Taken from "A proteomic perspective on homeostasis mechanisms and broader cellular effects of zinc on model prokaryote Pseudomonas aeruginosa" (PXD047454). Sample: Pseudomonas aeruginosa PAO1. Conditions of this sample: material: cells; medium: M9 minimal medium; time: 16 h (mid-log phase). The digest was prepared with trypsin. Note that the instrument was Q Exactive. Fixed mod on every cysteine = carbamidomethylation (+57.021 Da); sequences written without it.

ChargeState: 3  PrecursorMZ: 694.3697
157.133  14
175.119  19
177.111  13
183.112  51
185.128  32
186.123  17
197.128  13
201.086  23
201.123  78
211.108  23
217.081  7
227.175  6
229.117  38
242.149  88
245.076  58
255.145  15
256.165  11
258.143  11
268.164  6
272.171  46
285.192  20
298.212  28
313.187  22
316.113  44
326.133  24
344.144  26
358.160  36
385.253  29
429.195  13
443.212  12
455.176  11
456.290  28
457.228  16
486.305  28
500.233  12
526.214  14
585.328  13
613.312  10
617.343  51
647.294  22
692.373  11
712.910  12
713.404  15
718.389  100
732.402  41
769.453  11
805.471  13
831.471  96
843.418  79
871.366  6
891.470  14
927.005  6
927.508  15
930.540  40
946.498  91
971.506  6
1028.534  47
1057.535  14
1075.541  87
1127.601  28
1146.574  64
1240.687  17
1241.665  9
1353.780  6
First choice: EVDEALALLVGKPVGAQDEK - high
Formula: C91H153N23O32
Mass error: -8.6 ppm
Share of listed intensity explained: 31%
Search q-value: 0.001
Taxon: Pseudomonas aeruginosa
Observed mass: 2080.087 Da
Residues whose order the peaks leave open: E1-V2, E4-A5, P13-V14, G15-K20
Assignments:
201.123: a2
211.108: b2-H2O
229.117: b2
256.165: internal ALA
258.143: y2-H2O
285.192: internal VGK
298.212: internal LAL
316.113: internal DEA
326.133: b3-H2O
344.144: b3
429.195: internal DEAL
455.176: b4-H2O
526.214: b5-H2O
647.294: y6
712.910: y14++
769.453: y15++
843.418: y8
927.005: y18++
971.506: y9
1028.534: y10
1127.601: y11
1240.687: y12
1353.780: y13